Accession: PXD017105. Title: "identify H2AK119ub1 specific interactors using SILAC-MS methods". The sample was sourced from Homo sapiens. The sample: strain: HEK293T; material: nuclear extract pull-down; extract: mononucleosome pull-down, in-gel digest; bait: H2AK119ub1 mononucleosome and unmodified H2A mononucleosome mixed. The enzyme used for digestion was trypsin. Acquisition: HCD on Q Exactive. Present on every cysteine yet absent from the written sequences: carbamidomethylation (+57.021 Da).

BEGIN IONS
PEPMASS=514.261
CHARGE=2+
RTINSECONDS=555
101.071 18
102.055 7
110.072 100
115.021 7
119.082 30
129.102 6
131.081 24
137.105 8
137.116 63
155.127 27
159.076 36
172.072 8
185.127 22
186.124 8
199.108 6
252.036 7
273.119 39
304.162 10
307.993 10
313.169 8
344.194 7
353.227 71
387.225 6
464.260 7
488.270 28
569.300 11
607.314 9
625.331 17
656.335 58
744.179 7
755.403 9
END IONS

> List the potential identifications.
{"TGNVSSEPTK[+8.0142]": "99%"}

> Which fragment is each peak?
y1 (155.127), y3 (353.227), y5 (569.300), y6 (656.335), y7 (755.403), b2 (159.076), b3 (273.119), y1-H2O (137.116), y4-H2O (464.260), a2 (131.081), internal-GN (172.072), internal-PT (199.108), imm E (102.055)

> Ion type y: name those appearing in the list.
y1, y3, y5, y6 and y7.

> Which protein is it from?
HMG box transcription factor BBX (BBX, Q8WY36), residues 722 to 731.

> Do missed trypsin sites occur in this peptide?
Missed cleavages: none.